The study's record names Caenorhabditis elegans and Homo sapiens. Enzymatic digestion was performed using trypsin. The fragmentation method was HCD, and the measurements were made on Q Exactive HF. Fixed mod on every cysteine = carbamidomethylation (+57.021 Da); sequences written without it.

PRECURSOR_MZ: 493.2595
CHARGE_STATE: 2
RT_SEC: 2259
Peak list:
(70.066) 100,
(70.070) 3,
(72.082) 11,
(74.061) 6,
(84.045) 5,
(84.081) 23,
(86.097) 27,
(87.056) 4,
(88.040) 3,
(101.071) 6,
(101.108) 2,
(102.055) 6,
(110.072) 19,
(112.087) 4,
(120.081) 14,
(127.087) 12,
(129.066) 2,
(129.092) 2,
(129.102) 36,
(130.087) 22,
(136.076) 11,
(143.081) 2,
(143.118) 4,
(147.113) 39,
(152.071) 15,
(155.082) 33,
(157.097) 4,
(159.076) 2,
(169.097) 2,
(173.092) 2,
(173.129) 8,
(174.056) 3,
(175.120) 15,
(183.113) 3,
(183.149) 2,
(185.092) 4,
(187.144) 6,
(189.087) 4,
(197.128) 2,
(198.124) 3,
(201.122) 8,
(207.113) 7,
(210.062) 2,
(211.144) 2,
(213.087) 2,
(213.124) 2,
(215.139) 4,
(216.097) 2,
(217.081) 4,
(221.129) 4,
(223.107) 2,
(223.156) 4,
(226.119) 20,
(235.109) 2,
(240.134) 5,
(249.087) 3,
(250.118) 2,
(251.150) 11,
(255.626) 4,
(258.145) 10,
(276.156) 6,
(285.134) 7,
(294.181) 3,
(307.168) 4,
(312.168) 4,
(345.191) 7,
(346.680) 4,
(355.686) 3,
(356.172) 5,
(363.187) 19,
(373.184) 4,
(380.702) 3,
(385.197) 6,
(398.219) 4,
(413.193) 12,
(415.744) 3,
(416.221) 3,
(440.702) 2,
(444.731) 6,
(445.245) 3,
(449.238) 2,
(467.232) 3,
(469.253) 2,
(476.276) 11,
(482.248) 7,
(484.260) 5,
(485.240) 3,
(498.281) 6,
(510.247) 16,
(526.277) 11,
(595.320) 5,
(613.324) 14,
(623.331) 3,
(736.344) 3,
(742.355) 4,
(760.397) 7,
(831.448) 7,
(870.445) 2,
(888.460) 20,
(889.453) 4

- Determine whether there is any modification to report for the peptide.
  No modifications to list.

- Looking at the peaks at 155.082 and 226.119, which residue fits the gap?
  For a gap of 71.037, the match is alanine (A), with residue mass 71.037.

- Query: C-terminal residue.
  Lysine, symbol K.

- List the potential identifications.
  PGAFHLSEK (99%)

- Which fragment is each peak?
  70.066  immonium P
84.045  immonium E-H2O
84.081  immonium K-NH3
86.097  immonium L/I
101.071  internal-GA-CO
101.108  immonium K
102.055  immonium E
110.072  immonium H
120.081  immonium F
127.087  a_2+
129.066  internal-GA
129.102  y_1-H2O+
130.087  y_1-NH3+
147.113  y_1+
155.082  b_2+
173.129  internal-LS-CO
183.113  internal-LS-H2O
189.087  internal-SE-CO
198.124  a_3+
201.122  internal-LS
217.081  internal-SE
223.156  internal-HL-CO
226.119  b_3+
251.150  internal-HL
255.626  b_5++
258.145  y_2-H2O+
276.156  y_2+
285.134  internal-FH
307.168  y_5++
312.168  b_6++
345.191  a_4+
346.680  b_7-H2O++
355.686  b_7++
356.172  internal-AFH
363.187  y_3+
373.184  b_4+
380.702  y_6++
398.219  internal-FHL
413.193  internal-GAFH
416.221  y_7++
444.731  y_8++
469.253  internal-AFHL
476.276  y_4+
482.248  a_5+
484.260  parent-H2O++
510.247  b_5+
595.320  y_5-H2O+
613.324  y_5+
623.331  b_6+
760.397  y_6+
831.448  y_7+
870.445  y_8-H2O+
888.460  y_8+

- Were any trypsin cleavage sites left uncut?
  Zero missed sites.